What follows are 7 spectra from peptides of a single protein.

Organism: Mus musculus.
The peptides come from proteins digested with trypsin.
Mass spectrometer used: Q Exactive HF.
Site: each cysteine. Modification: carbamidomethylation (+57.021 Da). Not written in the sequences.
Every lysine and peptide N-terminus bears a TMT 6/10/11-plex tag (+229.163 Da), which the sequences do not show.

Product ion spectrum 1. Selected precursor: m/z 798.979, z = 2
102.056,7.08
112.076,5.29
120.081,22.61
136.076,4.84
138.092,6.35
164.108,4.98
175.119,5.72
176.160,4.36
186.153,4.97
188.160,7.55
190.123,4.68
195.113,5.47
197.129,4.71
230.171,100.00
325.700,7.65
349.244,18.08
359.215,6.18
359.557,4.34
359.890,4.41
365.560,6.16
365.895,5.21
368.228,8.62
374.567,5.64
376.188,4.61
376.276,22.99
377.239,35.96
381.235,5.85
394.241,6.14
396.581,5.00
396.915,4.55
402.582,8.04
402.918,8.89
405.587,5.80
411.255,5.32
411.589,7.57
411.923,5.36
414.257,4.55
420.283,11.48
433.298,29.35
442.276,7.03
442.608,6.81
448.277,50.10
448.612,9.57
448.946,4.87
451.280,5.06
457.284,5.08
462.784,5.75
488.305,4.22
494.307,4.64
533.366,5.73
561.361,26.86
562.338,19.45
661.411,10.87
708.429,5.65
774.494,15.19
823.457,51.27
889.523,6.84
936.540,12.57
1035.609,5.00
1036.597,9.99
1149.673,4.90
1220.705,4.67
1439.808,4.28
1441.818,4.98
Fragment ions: 376.276 (y1+), 433.298 (y2+), 562.338 (y3+), 661.411 (y4+), 774.494 (y5+), 889.523 (y6+), 1036.597 (y7+), 1149.673 (y8+), 1220.705 (y9+), 377.239 (b1+), 448.277 (b2+), 561.361 (b3+), 708.429 (b4+), 823.457 (b5+), 936.540 (b6+), 1035.609 (b7+), 349.244 (a1+), 420.283 (a2+), 533.366 (a3+), 376.188 (int. LFD), 102.056 (imm E), 120.081 (imm F), 230.171 (tag ion)
Proposed peptide: FALFDLVEGK
ID confidence: 0.99

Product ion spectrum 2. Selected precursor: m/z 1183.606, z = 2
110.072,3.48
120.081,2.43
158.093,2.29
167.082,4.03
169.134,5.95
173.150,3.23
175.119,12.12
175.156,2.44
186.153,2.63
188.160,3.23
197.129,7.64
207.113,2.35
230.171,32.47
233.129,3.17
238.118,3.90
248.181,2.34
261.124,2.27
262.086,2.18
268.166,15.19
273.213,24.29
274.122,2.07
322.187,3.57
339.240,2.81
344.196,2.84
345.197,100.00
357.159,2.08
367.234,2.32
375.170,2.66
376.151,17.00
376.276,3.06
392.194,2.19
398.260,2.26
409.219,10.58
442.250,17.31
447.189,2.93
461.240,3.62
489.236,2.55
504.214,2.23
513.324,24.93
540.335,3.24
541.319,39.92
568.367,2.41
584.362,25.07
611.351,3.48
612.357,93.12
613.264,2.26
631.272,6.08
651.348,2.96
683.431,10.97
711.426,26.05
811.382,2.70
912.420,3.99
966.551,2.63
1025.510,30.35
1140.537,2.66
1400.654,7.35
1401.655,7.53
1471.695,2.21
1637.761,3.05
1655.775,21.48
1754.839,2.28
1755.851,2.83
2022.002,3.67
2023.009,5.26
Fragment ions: 175.119 (y1+), 322.187 (y2+), 409.219 (y3+), 651.348 (y5+), 811.382 (y6+), 912.420 (y7+), 1025.510 (y8+), 1140.537 (y9+), 1400.654 (y11+), 1471.695 (y12+), 1655.775 (y14+), 1754.839 (y15+), 2022.002 (y18+), 345.197 (b1+), 442.250 (b2+), 541.319 (b3+), 612.357 (b4+), 711.426 (b5+), 966.551 (b8+), 158.093 (y1-NH3+), 392.194 (y3-NH3+), 1637.761 (y14-H2O+), 513.324 (a3+), 584.362 (a4+), 683.431 (a5+), 169.134 (int. PV-CO), 197.129 (int. PV), 233.129 (int. PY-CO), 261.124 (int. PY), 262.086 (int. TC), 268.166 (int. PVA), 274.122 (int. CL), 357.159 (int. ITC-H2O), 367.234 (int. PVAV), 375.170 (int. ITC), 376.151 (int. PYD), 447.189 (int. APYD), 489.236 (int. PYDI), 504.214 (int. TCLE), 631.272 (int. PSAPYD), 120.081 (imm F), 230.171 (tag ion), 1401.655 (y11+ isotope), 1755.851 (y15+ isotope), 2023.009 (y18+ isotope)
Proposed peptide: DPVAVPSAPYDITCLESFR
ID confidence: 0.99

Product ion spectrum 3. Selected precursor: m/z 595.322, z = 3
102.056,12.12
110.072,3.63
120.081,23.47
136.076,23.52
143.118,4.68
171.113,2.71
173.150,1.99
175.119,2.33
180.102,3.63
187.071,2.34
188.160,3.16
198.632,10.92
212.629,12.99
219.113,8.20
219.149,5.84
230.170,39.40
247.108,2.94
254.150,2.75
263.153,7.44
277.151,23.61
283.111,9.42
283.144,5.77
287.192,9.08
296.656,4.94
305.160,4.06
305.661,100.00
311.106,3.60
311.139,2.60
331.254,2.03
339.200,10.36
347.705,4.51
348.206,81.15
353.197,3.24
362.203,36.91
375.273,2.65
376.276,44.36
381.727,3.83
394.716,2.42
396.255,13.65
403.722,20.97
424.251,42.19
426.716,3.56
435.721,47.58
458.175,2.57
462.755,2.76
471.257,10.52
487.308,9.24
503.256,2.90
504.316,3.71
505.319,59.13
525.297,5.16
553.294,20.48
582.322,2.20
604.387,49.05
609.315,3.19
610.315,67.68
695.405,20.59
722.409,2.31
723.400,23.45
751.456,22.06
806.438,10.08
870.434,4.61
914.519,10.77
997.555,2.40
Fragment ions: 376.276 (y1+), 505.319 (y2+), 604.387 (y3+), 751.456 (y4+), 914.519 (y5+), 287.192 (b1+), 424.251 (b2+), 212.629 (b2++), 553.294 (b3+), 277.151 (b3++), 610.315 (b4+), 305.661 (b4++), 723.400 (b5+), 362.203 (b5++), 870.434 (b6+), 435.721 (b6++), 487.308 (y2-H2O+), 997.555 (y6-CH4SO+), 296.656 (b4-H2O++), 353.197 (b5-H2O++), 806.438 (b6-CH4SO+), 426.716 (b6-H2O++), 396.255 (a2+), 525.297 (a3+), 582.322 (a4+), 695.405 (a5+), 143.118 (int. GI-CO), 171.113 (int. GI), 187.071 (int. EG), 283.111 (int. M[Oxidation]Y-CO), 283.144 (int. YF-CO), 311.106 (int. M[Oxidation]Y), 311.139 (int. YF), 458.175 (int. M[Oxidation]YF), 102.056 (imm E), 110.072 (imm H), 120.081 (imm F), 136.076 (imm Y), 230.170 (tag ion)
Proposed peptide: GHEGIM[Oxidation]YFVEK
ID confidence: 0.99

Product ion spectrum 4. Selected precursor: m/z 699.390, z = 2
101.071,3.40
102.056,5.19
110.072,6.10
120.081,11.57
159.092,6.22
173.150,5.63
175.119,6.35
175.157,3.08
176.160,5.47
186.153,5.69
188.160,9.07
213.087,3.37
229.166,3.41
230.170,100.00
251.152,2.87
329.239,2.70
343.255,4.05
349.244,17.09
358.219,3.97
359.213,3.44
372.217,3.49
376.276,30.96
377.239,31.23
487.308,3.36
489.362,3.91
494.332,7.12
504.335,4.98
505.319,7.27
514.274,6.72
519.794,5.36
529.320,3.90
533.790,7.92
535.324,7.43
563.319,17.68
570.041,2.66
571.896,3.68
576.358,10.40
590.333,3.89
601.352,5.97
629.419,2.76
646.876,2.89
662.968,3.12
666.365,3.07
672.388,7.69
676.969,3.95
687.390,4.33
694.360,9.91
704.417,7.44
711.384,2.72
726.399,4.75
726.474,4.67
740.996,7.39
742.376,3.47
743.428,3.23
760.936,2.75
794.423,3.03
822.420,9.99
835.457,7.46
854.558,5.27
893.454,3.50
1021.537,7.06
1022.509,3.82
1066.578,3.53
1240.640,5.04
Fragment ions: 376.276 (y1+), 505.319 (y2+), 576.358 (y3+), 704.417 (y4+), 835.457 (y5+), 1021.537 (y6+), 377.239 (b1+), 563.319 (b2+), 694.360 (b3+), 822.420 (b4+), 893.454 (b5+), 1022.509 (b6+), 487.308 (y2-H2O+), 687.390 (y4-NH3+), 349.244 (a1+), 535.324 (a2+), 666.365 (a3+), 794.423 (a4+), 101.071 (imm Q), 102.056 (imm E), 120.081 (imm F), 159.092 (imm W), 230.170 (tag ion)
Proposed peptide: FWMQAEK
ID confidence: 0.99

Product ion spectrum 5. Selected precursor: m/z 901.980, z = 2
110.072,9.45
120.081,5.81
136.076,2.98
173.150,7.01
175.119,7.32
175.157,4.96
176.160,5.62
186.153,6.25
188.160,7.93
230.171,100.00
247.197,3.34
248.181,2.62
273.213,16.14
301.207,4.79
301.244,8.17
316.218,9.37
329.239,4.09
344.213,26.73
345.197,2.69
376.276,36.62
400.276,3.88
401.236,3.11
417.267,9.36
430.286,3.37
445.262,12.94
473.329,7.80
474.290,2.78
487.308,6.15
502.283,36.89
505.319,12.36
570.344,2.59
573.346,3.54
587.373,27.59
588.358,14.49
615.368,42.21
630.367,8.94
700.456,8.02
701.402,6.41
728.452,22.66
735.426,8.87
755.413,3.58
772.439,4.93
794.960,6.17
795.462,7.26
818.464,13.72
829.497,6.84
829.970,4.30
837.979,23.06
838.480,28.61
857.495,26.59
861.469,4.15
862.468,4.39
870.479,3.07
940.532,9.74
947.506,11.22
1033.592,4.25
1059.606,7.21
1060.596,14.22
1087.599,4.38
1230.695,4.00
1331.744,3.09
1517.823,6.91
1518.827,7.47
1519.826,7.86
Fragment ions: 376.276 (y1+), 505.319 (y2+), 344.213 (b1+), 445.262 (b2+), 502.283 (b3+), 615.368 (b4+), 728.452 (b5+), 857.495 (b6+), 487.308 (y2-H2O+), 588.358 (y3-CH4SO+), 735.426 (y4-CH4SO+), 940.532 (b7-CH4SO+), 1087.599 (b8-CH4SO+), 316.218 (a1+), 417.267 (a2+), 474.290 (a3+), 587.373 (a4+), 700.456 (a5+), 829.497 (a6+), 120.081 (imm F), 230.171 (tag ion)
Proposed peptide: NTGIIEM[Oxidation]FM[Oxidation]EK
ID confidence: 0.99

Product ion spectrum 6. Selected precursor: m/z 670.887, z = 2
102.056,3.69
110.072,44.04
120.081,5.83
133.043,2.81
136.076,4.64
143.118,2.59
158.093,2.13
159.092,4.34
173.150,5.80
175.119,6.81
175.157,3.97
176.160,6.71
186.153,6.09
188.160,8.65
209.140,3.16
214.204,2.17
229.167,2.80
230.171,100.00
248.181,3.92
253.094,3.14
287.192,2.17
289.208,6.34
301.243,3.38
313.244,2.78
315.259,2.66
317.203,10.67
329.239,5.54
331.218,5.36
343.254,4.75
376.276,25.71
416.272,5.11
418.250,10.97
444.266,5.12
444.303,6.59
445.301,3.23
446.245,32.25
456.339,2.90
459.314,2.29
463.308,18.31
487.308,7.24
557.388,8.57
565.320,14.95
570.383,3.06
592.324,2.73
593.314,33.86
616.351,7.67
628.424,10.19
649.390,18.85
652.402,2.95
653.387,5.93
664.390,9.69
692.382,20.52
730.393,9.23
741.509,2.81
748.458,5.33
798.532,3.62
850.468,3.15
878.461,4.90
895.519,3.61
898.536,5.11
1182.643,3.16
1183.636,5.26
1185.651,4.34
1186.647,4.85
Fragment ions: 376.276 (y1+), 463.308 (y2+), 649.390 (y3+), 748.458 (y4+), 895.519 (y5+), 317.203 (b1+), 446.245 (b2+), 593.314 (b3+), 692.382 (b4+), 878.461 (b5+), 445.301 (y2-H2O+), 289.208 (a1+), 418.250 (a2+), 565.320 (a3+), 664.390 (a4+), 850.468 (a5+), 102.056 (imm E), 120.081 (imm F), 159.092 (imm W), 230.171 (tag ion)
Proposed peptide: SEFVWSK
ID confidence: 0.99

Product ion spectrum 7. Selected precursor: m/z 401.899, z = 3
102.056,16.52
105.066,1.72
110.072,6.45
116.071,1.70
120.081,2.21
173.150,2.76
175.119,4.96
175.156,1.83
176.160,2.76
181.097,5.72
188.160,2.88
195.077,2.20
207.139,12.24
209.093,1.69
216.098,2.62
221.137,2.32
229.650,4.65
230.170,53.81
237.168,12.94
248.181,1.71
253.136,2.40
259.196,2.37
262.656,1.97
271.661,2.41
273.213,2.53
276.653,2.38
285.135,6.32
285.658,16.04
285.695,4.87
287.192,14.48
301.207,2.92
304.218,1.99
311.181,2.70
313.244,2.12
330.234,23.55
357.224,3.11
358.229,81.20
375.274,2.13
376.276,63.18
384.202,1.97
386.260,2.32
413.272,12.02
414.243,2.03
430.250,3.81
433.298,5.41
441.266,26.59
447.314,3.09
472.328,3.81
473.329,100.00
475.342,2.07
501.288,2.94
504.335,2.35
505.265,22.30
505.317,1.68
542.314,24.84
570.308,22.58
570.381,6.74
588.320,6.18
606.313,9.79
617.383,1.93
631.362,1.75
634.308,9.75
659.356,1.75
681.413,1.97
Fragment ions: 376.276 (y1+), 473.329 (y2+), 237.168 (y2++), 570.381 (y3+), 285.695 (y3++), 287.192 (b1+), 358.229 (b2+), 505.265 (b3+), 634.308 (b4+), 681.413 (y4-H2O+), 441.266 (b3-CH4SO+), 570.308 (b4-CH4SO+), 259.196 (a1+), 330.234 (a2+), 606.313 (a4+), 102.056 (imm E), 230.170 (tag ion)
Proposed peptide: GAM[Oxidation]EPPK
ID confidence: 0.99

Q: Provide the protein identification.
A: Myomesin-1 (Myom1, Q62234).